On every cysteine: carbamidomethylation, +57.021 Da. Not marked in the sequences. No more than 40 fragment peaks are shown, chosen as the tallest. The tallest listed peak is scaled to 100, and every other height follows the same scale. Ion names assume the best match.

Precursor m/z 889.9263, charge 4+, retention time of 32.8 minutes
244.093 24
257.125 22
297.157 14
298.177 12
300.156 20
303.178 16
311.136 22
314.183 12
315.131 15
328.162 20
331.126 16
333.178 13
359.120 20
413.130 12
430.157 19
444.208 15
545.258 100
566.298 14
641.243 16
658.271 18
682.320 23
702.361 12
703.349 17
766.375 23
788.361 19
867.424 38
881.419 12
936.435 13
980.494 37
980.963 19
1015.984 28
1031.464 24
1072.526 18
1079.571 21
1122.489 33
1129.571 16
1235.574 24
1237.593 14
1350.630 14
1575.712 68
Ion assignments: [(244.093, "int NE"), (257.125, "int AQG"), (300.156, "b3"), (314.183, "int QGK"), (315.131, "int NEA"), (328.162, "int AAQG"), (331.126, "int NSE"), (333.178, "y3"), (359.120, "int DNE"), (430.157, "int ADNE"), (444.208, "int INSE"), (545.258, "y5"), (641.243, "b6-NH3"), (658.271, "b6"), (682.320, "y6"), (788.361, "y14(2+)"), (936.435, "y17-NH3(2+)"), (1015.984, "y19(2+)"), (1072.526, "y20(2+)"), (1122.489, "y10"), (1235.574, "y11"), (1575.712, "y14")]
Potential peptides:
- DLADNEAQINSELLAAQGKPQDIGGYYHPDDAK, probability 90%
Calculated monoisotopic mass: 3555.6754 Da; Precursor mass error: +0.2 ppm; Explained intensity: 62%; Backbone bonds with an ion: 10 of 32; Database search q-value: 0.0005; Species: Nitrospira moscoviensis; Order not shown by the fragments: D1-A3, D4-E6, A7-L13, A15-K19, P20-D22, G24-Y27, P29-D30, D31-K33

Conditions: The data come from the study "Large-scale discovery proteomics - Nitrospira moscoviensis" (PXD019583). Sampled organism(s): Nitrospira moscoviensis. Experimental condition: strain: M-1; genome: NZ_CP011801.1; material: cells; medium: NOB mineral salts medium with nitrite; setting: membrane bioreactor, steady state; extract: membrane protein fraction (DDM solubilised). For digestion, trypsin was used. Acquisition instrument: Q Exactive.